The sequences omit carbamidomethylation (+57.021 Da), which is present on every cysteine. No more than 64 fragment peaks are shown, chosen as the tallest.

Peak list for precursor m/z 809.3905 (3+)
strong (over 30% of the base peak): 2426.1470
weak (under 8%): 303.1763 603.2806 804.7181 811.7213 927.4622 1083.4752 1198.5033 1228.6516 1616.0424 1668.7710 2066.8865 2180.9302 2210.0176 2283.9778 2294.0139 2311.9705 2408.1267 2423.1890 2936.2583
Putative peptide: NGFIQS(ph)LKDDPSQSANLLAEAK
Certainty: 55%
Next best: other, probability 45%
Observed mass: 2425.150 Da
Peak annotations:
ion	m/z
b9	1083.4752
b10	1198.5033
y12	1228.6516
p	2426.1470

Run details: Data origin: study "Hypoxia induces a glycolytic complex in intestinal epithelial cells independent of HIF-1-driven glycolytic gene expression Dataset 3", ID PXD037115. Taxon: Homo sapiens. Conditions of this sample: strain: Caco-2; material: cells. The peptides come from proteins digested with trypsin. The spectra were recorded on Q Exactive. Peaks come from MaxQuant's processed lists, in which most multiply charged fragments are given as 1+.